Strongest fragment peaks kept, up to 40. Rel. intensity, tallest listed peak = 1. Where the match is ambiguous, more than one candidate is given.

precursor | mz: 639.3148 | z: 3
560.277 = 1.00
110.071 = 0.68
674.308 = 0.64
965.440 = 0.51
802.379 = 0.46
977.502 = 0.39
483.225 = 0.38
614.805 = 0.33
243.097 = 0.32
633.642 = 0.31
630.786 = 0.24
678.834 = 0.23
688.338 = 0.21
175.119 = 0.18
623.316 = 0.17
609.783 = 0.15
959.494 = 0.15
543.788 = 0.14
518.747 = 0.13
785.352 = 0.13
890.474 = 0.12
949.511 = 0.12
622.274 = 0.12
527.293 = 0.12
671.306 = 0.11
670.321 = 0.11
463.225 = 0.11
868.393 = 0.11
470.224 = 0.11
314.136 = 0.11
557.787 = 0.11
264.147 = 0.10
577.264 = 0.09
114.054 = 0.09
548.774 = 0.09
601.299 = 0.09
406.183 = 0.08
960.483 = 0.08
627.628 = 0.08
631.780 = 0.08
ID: LRQEIYSSHNQPSSGGR (99%)
PTMs: none; Formula: C79H126N28O28; Bonds covered: 8 of 16; Residues the ladder does not order: L1-E4, I5-S7, S13-G16
Interpreted peaks:
560.277 = 1.00 <y6>
110.071 = 0.68 <immonium H>
674.308 = 0.64 <none>
965.440 = 0.51 <none>
802.379 = 0.46 <y8>
977.502 = 0.39 <b8>
483.225 = 0.38 <none>
614.805 = 0.33 <b10^2>
243.097 = 0.32 <none>
633.642 = 0.31 <p-NH3^3>
630.786 = 0.24 <none>
678.834 = 0.23 <b11^2>
688.338 = 0.21 <y7>
175.119 = 0.18 <y1>
623.316 = 0.17 <none>
609.783 = 0.15 <none>
959.494 = 0.15 <b8-H2O>
543.788 = 0.14 <none>
518.747 = 0.13 <none>
785.352 = 0.13 <y8-NH3>
890.474 = 0.12 <b7>
949.511 = 0.12 <a8>
622.274 = 0.12 <none>
527.293 = 0.12 <b4>
671.306 = 0.11 <y7-NH3>
670.321 = 0.11 <y7-H2O>
463.225 = 0.11 <y5>
868.393 = 0.11 <none>
470.224 = 0.11 <y9^2>
314.136 = 0.11 <none>
557.787 = 0.11 <b9^2>
264.147 = 0.10 <b4^2>
577.264 = 0.09 <none>
114.054 = 0.09 <none>
548.774 = 0.09 <b9-H2O^2>
601.299 = 0.09 <none>
406.183 = 0.08 <none>
960.483 = 0.08 <b8-NH3>
627.628 = 0.08 <none>
631.780 = 0.08 <none>

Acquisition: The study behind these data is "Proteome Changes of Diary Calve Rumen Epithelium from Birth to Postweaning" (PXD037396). In terms of species, the sample is from Bos taurus. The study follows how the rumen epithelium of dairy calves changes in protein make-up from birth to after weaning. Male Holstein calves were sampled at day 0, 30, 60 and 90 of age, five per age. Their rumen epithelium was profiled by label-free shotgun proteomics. Conditions of this sample: strain: Holstein; material: rumen epithelium. The proteins underwent trypsin digestion. The mass spectrometer used was Q Exactive HF, with HCD as the fragmentation method.